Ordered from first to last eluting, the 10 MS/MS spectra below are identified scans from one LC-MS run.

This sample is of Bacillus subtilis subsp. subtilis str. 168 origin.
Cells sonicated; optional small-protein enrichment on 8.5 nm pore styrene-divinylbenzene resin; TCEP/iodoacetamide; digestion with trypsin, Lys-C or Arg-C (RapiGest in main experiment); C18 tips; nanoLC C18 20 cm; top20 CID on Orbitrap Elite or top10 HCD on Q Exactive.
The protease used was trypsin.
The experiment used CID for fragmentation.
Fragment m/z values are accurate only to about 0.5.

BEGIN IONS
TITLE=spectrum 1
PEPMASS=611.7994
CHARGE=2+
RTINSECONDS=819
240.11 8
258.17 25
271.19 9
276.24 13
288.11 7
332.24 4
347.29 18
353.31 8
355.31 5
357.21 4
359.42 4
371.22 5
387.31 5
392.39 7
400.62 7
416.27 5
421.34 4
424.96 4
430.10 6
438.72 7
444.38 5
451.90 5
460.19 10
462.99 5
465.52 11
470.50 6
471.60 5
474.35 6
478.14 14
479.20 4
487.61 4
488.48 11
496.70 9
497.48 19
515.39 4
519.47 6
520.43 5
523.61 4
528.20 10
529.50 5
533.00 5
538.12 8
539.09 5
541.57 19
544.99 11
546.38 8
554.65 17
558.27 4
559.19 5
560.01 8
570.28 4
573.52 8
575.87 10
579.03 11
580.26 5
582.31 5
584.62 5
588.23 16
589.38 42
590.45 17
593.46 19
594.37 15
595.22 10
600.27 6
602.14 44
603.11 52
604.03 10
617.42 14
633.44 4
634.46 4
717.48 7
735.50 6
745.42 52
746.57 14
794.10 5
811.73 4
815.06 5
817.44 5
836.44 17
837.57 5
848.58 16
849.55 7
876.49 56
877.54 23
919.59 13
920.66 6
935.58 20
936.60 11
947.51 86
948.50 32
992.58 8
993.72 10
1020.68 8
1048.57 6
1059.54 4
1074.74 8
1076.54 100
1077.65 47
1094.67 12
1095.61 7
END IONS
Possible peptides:
1) MRVTEQMAEK 0.99
Formula: C49H87N15O17S2; Organism: Bacillus subtilis; Observed mass: 1221.584 Da
Matched peaks:
276.24 y2
347.29 y3
836.44 y7
935.58 y8
546.38 y9^2+
288.11 b2
387.31 b3
617.42 b5
745.42 b6
876.49 b7
947.51 b8
1076.54 b9
258.17 y2-H2O
271.19 b2-NH3
600.27 b5-NH3
1059.54 b9-NH3
1048.57 a9
603.11 prec-H2O^2+
746.57 b6 iso1
837.57 y7 iso1
877.54 b7 iso1
936.60 y8 iso1
948.50 b8 iso1
1077.65 b9 iso1

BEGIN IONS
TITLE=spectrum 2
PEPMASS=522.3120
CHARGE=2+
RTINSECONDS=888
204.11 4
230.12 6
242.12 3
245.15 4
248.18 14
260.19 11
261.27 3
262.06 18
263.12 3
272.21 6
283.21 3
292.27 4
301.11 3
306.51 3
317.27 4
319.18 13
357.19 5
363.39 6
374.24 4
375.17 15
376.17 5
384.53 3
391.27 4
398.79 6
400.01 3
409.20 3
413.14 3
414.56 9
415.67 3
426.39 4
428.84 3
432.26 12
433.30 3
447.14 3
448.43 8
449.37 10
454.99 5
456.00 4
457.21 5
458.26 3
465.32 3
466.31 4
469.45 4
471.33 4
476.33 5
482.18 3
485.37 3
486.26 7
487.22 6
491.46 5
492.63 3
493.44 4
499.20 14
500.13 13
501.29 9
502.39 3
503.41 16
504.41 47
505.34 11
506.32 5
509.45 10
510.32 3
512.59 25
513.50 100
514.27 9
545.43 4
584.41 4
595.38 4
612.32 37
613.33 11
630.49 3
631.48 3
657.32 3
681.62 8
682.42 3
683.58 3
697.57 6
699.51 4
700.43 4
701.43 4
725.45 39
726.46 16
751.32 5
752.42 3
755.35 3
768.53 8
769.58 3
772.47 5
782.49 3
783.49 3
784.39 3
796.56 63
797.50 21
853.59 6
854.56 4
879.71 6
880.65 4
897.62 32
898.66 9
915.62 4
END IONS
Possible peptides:
1) RDQVILATK 0.99
Formula: C45H82N14O14; Organism: Bacillus subtilis; Observed mass: 1042.609 Da
Matched peaks:
248.18 y2
319.18 y3
432.26 y4
545.43 y5
772.47 y7
272.21 b2
499.20 b4
612.32 b5
725.45 b6
796.56 b7
897.62 b8
449.37 b8^2+
230.12 y2-H2O
513.50 prec-H2O^2+
433.30 y4 iso1
613.33 b5 iso1
726.46 b6 iso1
797.50 b7 iso1
898.66 b8 iso1

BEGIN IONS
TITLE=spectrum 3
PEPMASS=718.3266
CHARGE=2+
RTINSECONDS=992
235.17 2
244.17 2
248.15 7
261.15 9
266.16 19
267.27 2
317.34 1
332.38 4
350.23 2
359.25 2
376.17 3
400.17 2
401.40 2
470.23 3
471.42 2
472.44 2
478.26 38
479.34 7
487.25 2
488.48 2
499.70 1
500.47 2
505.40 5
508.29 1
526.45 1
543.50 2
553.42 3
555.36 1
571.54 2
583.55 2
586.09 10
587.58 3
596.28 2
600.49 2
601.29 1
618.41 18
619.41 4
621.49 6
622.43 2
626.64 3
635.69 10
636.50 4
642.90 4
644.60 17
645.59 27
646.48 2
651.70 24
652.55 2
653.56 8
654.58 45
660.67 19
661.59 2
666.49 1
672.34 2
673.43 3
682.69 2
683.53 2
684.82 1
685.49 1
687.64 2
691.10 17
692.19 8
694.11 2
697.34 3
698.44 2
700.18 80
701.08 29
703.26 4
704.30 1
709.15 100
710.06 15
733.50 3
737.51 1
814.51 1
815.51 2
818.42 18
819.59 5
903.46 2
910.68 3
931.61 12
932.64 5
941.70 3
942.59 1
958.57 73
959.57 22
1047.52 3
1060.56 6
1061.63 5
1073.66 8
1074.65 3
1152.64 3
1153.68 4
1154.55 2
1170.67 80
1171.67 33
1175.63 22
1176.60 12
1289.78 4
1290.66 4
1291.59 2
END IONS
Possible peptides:
1) AGHPDPQDIEDNK 0.99
Formula: C59H90N18O24; Organism: Bacillus subtilis; Observed mass: 1434.639 Da
Matched peaks:
261.15 y2
376.17 y3
505.40 y4
618.41 y5
733.50 y6
958.57 y8
1073.66 y9
1170.67 y10
586.09 y10^2+
654.58 y11^2+
266.16 b3
478.26 b5
703.26 b7
818.42 b8
931.61 b9
1060.56 b10
1175.63 b11
244.17 y2-NH3
1152.64 y10-H2O
1153.68 y10-NH3
248.15 b3-H2O
645.59 b12^2+ or y11-H2O^2+
709.15 prec-H2O^2+
479.34 b5 iso1
619.41 y5 iso1
704.30 b7 iso1
819.59 b8 iso1
932.64 b9 iso1
959.57 y8 iso1
1061.63 b10 iso1
1074.65 y9 iso1
1154.55 y10-NH3 iso1
1171.67 y10 iso1
1176.60 b11 iso1

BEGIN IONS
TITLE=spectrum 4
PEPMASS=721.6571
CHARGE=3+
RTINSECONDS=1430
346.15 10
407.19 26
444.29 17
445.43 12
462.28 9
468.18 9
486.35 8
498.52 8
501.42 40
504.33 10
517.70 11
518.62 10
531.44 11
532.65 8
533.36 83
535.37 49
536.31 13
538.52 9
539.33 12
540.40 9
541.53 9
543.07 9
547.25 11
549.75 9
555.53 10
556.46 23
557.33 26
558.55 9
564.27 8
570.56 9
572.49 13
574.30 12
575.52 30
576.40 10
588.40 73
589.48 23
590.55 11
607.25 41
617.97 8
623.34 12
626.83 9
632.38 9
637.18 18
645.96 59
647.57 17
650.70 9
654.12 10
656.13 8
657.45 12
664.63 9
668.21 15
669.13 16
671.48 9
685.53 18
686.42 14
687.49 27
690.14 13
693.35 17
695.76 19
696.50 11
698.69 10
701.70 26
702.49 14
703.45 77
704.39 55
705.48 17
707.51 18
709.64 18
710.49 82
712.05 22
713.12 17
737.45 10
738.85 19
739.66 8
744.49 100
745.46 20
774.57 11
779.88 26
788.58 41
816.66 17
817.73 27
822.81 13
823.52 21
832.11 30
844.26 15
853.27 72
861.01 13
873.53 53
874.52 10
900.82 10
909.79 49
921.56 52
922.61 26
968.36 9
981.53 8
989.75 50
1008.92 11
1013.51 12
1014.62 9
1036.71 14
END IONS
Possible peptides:
1) ANC[Carbamidomethyl]IAC[Carbamidomethyl]HGENYEGVSGPSLK 0.99
Formula: C89H139N27O32S2; Organism: Bacillus subtilis; Observed mass: 2161.949 Da
Matched peaks:
444.29 y4
501.42 y5
588.40 y6
687.49 y7
744.49 y8
873.53 y9
737.45 y14^2+
853.27 y16^2+
909.79 y17^2+
989.75 y18^2+
346.15 b3
1013.51 b9
564.27 b10^2+
645.96 b11^2+
710.49 b12^2+
738.85 b13^2+
788.58 b14^2+
832.11 b15^2+
589.48 y6 iso1
745.46 y8 iso1
874.52 y9 iso1
1014.62 b9 iso1

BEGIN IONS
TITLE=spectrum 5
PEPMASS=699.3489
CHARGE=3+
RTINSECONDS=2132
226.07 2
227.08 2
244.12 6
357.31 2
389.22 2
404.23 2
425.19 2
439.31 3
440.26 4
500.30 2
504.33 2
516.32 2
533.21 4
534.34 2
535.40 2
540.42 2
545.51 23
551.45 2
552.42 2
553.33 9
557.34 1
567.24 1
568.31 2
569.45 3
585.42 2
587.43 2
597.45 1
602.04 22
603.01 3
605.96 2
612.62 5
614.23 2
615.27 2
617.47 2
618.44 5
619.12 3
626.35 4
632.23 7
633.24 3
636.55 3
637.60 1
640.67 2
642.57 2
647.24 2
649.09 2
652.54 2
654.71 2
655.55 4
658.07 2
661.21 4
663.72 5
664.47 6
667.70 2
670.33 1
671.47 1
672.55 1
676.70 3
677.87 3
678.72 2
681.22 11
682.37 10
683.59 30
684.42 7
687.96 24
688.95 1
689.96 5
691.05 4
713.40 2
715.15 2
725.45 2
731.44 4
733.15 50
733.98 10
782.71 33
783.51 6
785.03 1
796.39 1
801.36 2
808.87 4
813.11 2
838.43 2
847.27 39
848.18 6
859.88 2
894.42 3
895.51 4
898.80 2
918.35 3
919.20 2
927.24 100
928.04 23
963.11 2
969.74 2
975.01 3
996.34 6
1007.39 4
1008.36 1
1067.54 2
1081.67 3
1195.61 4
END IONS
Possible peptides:
1) DQC[Carbamidomethyl]EVVYLPRTEGISTTK 0.99
Formula: C89H146N24O32S; Organism: Bacillus subtilis; Observed mass: 2095.025 Da
Matched peaks:
545.51 y10^2+
602.04 y11^2+
683.59 y12^2+
733.15 y13^2+
782.71 y14^2+
847.27 y15^2+
927.24 y16^2+
244.12 b2
404.23 b3
533.21 b4
632.23 b5
731.44 b6
894.42 b7
1007.39 b8
681.22 b11^2+
226.07 b2-H2O
534.34 b4 iso1
633.24 b5 iso1
1008.36 b8 iso1

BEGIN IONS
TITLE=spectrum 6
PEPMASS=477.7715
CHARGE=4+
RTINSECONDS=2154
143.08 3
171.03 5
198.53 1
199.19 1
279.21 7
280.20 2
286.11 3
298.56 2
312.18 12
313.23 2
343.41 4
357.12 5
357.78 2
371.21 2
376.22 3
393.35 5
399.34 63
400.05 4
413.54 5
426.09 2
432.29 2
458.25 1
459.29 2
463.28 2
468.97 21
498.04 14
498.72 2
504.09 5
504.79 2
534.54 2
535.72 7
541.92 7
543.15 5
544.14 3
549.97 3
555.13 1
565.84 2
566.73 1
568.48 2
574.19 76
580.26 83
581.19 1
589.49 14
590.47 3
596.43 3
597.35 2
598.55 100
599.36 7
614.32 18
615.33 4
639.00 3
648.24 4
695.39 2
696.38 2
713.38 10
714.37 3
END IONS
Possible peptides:
1) GIDLSQVPTGDPLGRVRK 0.99
Formula: C82H142N26O26; Organism: Bacillus subtilis; Observed mass: 1907.057 Da
Matched peaks:
549.97 y10^2+
598.55 y11^2+
580.26 y16^3+
171.03 b2
286.11 b3
614.32 b6
713.38 b7
589.49 y11-H2O^2+
498.04 y14-H2O^3+
574.19 y16-H2O^3+
695.39 b7-H2O
143.08 a2
399.34 b4 or y11^3+
714.37 b7 iso1

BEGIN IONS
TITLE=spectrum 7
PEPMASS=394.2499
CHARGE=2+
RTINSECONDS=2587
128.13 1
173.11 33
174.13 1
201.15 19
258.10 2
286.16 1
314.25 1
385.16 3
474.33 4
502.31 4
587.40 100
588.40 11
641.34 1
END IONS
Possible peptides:
1) SILDVIK 0.95
Formula: C36H66N8O11; Observed mass: 786.485 Da
Matched peaks:
474.33 y4
587.40 y5
201.15 b2
314.25 b3
641.34 b6
173.11 a2
385.16 prec-H2O^2+
588.40 y5 iso1

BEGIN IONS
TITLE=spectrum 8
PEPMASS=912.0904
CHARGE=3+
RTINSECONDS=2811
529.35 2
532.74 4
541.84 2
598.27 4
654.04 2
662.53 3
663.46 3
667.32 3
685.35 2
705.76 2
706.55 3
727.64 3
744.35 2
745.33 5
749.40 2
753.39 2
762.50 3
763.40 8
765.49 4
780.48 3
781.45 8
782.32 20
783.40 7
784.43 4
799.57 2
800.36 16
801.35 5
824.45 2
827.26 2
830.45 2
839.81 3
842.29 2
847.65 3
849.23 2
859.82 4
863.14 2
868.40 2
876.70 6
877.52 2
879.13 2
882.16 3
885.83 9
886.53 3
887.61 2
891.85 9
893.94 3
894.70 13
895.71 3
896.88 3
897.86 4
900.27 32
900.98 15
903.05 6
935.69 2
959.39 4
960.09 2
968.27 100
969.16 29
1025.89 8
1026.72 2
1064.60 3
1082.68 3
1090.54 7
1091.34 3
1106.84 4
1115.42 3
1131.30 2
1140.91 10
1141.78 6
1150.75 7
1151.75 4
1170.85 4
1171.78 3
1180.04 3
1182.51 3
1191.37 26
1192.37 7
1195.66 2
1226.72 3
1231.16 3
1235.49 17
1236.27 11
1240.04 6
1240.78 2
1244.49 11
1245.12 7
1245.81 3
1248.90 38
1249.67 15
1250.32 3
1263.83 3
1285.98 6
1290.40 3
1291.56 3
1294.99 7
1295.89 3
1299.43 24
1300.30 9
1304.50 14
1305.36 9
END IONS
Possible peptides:
1) HTDTTEDPNAIEFISQWSREETK 0.99
Formula: C117H176N32O44; Organism: Bacillus subtilis; Observed mass: 2733.249 Da
Matched peaks:
749.40 y6
968.27 y16^2+
1025.89 y17^2+
1140.91 y19^2+
1191.37 y20^2+
1248.90 y21^2+
1299.43 y22^2+
685.35 b6
800.36 b7
1195.66 b11
900.27 b16^2+
1244.49 b21^2+
782.32 b7-H2O
891.85 b16-NH3^2+ or b16-H2O^2+
1235.49 b21-H2O^2+ or b21-NH3^2+
783.40 b7-H2O iso1
801.35 b7 iso1

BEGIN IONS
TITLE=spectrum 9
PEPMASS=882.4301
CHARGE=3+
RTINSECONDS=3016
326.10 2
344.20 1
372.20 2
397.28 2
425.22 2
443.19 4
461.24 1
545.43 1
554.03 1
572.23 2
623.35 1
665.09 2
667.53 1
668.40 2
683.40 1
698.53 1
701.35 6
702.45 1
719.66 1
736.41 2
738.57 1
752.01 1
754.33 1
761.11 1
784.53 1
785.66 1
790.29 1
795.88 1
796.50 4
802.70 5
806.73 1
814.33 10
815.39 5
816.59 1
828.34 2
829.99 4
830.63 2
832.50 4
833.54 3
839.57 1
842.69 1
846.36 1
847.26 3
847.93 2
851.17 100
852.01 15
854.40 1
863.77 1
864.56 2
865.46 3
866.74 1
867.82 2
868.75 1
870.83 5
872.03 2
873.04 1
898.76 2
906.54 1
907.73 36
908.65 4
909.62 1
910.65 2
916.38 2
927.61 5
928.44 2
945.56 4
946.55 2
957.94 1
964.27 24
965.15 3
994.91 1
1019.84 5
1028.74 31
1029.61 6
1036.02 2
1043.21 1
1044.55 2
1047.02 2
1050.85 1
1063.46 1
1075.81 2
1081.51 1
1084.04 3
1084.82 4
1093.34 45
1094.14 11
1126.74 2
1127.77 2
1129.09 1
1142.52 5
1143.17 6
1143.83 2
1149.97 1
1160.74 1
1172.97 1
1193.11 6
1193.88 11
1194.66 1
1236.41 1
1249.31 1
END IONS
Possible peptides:
1) EMTVEELLPGAFSSEDLHDERKL 0.99
Formula: C114H181N29O41S; Organism: Bacillus subtilis; Observed mass: 2644.268 Da
Matched peaks:
665.09 y11^2+
851.17 y15^2+
907.73 y16^2+
964.27 y17^2+
1028.74 y18^2+
1093.34 y19^2+
1193.11 y21^2+
832.50 b7
945.56 b8
1193.88 b21^2+
443.19 b4-H2O
572.23 b5-H2O
701.35 b6-H2O
814.33 b7-H2O
702.45 b6-H2O iso1
815.39 b7-H2O iso1
946.55 b8 iso1

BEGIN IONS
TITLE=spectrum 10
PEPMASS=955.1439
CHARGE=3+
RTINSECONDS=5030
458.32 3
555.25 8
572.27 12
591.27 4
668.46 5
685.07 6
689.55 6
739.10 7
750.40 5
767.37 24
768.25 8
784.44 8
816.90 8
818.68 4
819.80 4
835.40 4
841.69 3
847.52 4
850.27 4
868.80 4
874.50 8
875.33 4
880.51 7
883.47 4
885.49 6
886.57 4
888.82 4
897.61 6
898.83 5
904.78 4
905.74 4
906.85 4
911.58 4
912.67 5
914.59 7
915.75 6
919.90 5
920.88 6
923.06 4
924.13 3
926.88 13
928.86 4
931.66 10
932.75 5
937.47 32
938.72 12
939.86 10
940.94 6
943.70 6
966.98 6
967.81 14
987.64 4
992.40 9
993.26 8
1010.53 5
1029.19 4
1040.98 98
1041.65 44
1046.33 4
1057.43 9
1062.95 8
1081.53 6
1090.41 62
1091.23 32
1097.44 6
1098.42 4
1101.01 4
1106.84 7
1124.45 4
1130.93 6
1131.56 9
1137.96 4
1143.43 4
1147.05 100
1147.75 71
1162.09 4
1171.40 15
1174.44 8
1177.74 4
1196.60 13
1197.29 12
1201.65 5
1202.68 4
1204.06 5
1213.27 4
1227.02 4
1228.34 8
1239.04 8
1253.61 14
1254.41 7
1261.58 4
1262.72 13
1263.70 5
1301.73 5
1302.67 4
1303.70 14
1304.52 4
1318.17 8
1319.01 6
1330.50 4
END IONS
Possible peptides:
1) NDENVLVFGEDVGVNGGVFRATEGLQK 0.90
Formula: C124H195N35O43; Organism: Bacillus subtilis; Observed mass: 2862.410 Da
Matched peaks:
1262.72 y12
938.72 y18^2+
1040.98 y20^2+
1090.41 y21^2+
1147.05 y22^2+
1196.60 y23^2+
1253.61 y24^2+
572.27 b5
784.44 b7
931.66 b8
1239.04 b24^2+
1131.56 y10-NH3
555.25 b5-NH3
1303.70 a12
767.37 b7-NH3 or y15^2+
932.75 b8 iso1
1263.70 y12 iso1